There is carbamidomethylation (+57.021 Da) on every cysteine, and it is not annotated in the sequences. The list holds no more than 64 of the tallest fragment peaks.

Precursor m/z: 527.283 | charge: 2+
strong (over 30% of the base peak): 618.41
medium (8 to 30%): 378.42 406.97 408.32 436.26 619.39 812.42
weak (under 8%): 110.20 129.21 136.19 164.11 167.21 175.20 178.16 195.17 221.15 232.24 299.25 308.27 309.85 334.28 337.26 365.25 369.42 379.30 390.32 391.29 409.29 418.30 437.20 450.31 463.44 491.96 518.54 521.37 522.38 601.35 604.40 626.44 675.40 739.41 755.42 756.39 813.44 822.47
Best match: AGLGHPAAFGR (uncertain)
Neutral mass: 1052.551 Da
Peaks accounted for: 812.42 y8

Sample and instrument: Experimental condition: run type: standard. MS/MS fragmentation: HCD. Sample: chemically synthesised peptides.